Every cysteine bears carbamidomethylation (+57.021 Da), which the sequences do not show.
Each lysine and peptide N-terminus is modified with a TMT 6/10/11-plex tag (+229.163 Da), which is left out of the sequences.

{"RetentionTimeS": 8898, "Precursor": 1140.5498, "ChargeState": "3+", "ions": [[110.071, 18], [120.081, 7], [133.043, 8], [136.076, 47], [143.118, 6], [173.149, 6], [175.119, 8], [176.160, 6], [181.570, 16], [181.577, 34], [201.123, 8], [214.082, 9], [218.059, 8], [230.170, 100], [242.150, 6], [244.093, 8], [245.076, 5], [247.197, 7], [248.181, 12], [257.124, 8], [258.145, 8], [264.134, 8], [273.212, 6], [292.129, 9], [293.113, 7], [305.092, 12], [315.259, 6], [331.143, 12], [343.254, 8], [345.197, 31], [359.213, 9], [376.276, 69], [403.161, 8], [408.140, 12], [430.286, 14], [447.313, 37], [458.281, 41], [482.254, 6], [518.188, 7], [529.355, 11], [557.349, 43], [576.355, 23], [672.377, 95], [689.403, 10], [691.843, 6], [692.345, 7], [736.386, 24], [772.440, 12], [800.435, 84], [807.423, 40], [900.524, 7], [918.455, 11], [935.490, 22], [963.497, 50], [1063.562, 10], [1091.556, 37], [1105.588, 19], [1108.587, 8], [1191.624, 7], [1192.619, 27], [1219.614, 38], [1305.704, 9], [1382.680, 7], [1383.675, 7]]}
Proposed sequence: DLVDQYQQYEDASCGLLSGLQACEAK
Confidence: 0.99
Modifications: only the fixed ones; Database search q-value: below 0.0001; Stretches of unproven order: E10-L16, G19-L20
Fragment annotation: [(230.170, "cleaved tag"), (672.377, "b4"), (800.435, "b5"), (376.276, "y1"), (963.497, "b6"), (136.076, "imm(Y)"), (557.349, "b3"), (458.281, "b2"), (807.423, "y5"), (1219.614, "b8"), (1091.556, "b7"), (447.313, "y2"), (345.197, "b1"), (1192.619, "y9"), (736.386, "y4"), (576.355, "y3"), (935.490, "y6"), (1105.588, "y8"), (430.286, "a2"), (331.143, "int. CGL"), (408.140, "int. YED"), (305.092, "int. SCG"), (772.440, "a5"), (529.355, "a3"), (918.455, "y6-NH3"), (1063.562, "a7"), (292.129, "int. QY"), (1305.704, "y10"), (218.059, "int. CG"), (257.124, "int. QQ"), (258.145, "int. LSG"), (264.134, "int. QY-CO"), (244.093, "int. DQ"), (133.043, "imm(C(cam))"), (201.123, "int. LS"), (1383.675, "b9 M+1"), (1382.680, "b9"), (1191.624, "a8"), (293.113, "int. YE"), (242.150, "int. LQ"), (245.076, "int. ED")]

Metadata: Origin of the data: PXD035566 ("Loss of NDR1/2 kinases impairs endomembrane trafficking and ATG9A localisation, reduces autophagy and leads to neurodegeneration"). The sample was obtained from Mus musculus. Conditions of this sample: strain: C57BL/6J background; material: hippocampus; time: postnatal day 20; extract: total proteome (phospho-enrichment flow-through), high-pH reversed-phase fraction; tmt mix: 5 control and 5 Ndr1/2 double knockout hippocampi; fraction: high-pH fraction 4. The sample was digested using trypsin. Note that the data were acquired on Orbitrap Eclipse with HCD fragmentation.